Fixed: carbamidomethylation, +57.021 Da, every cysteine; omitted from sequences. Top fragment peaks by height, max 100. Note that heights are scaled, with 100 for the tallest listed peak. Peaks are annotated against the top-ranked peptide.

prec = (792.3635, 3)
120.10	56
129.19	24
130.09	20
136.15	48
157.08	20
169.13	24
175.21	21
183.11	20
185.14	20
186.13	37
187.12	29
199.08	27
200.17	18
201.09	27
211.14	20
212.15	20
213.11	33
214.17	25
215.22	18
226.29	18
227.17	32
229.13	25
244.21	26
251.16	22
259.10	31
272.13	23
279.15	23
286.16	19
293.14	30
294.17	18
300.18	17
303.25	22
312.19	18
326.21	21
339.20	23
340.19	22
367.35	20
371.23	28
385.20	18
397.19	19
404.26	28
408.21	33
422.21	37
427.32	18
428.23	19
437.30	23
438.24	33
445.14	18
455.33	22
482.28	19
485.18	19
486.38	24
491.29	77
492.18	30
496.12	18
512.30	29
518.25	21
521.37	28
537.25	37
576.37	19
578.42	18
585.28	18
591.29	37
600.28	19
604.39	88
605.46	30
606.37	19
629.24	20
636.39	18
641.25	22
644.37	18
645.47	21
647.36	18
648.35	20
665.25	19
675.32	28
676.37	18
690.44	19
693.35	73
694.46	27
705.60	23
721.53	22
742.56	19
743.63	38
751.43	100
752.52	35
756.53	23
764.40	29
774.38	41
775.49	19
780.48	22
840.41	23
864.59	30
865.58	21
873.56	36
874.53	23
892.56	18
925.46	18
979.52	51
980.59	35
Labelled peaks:
- 175.21: y1 +R
- 303.25: y2 +Q
- 404.26: y3 +T
- 491.29: y4 +S
- 604.39: y5 +I
- 751.43: y6 +F
- 864.59: y7 +L
- 979.52: y8 +D
- 186.13: b2 +AN
- 756.53: b14^2+
- 286.16: y2-NH3
- 169.13: b2-NH3
- 600.28: b12-H3PO4^2+
- 120.10: imm(F)
- 492.18: y4 iso1
- 605.46: y5 iso1
- 752.52: y6 iso1
- 865.58: y7 iso1
- 980.59: y8 iso1
Proposed peptide: ANS(ph)EGDAQTLTEVDLFISTQR (prob. 40%); else ANSEGDAQTLT(ph)EVDLFISTQR (prob. 40%); else ANSEGDAQT(ph)LTEVDLFISTQR (prob. 20%)
The fragments leave the site open.
Protein match: Amyloid-beta A4 precursor protein-binding family A member 2 (APBA2, Q99767); Protein positions: 417-437

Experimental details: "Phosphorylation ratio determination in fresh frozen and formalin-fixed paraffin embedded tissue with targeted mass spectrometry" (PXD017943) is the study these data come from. Sample species: Homo sapiens. Recorded for this sample: material: fresh frozen brain tissue; clinical group: normal brain. Measurements were performed with Orbitrap Fusion Lumos as the instrument. The fragment scans are low resolution (about ±0.5 m/z).